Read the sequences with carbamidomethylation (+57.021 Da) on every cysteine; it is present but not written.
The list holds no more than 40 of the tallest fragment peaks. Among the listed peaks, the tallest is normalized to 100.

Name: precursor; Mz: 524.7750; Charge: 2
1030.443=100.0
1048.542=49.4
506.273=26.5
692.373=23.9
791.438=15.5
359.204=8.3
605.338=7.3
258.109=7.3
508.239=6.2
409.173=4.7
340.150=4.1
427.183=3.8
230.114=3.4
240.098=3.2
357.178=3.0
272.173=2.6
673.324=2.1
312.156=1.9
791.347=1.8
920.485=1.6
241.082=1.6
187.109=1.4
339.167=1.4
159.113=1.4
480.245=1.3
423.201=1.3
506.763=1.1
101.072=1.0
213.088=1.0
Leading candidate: QEVSVFSPR, 99%
Modified residues: none
Formula: C46H73N13O15
Precursor error: +0.5 ppm
Share of listed intensity explained: 59%
Bond coverage: 7 of 8
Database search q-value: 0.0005
Neutral mass: 1047.535 Da
Fragment matches:
* 272.17 = y2 +PR
* 359.20 = y3 +S
* 506.27 = y4 +F
* 605.34 = y5 +V
* 692.37 = y6 +S
* 791.44 = y7 +V
* 920.49 = y8 +E
* 258.11 = b2 +QE
* 357.18 = b3 +V
* 240.10 = b2-H2O
* 241.08 = b2-NH3
* 339.17 = b3-H2O
* 340.15 = b3-NH3
* 427.18 = b4-NH3
* 673.32 = b6-NH3
* 101.07 = a1
* 230.11 = a2
* 1048.54 = prec
* 159.11 = internal-VS-CO
* 187.11 = internal-VS

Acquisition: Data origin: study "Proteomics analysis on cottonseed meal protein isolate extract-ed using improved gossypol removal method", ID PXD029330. Taxon: Gossypium hirsutum. The study developed an alkaline extraction with an acidified ethanol gossypol-removal step to make a cottonseed meal protein isolate fit for human food. Label-free shotgun proteomics compared the isolate before and after gossypol removal, with three biological replicates each. Digestibility fractions from an in vitro pepsin and trypsin/chymotrypsin assay were also profiled. Alkaline protein extraction and acid precipitation, then 0.34 M phosphoric acid in 95% ethanol gossypol removal. Filter-based trypsin digestion. Nano-LC C18, 75 min gradient, TripleTOF 6600 data-dependent acquisition, top 30 precursors. Sample details: material: cottonseed meal protein isolate; treatment: gossypol removal (phosphoric acid in ethanol). Peptides were generated by digestion with trypsin. The measurements were made on TripleTOF 6600.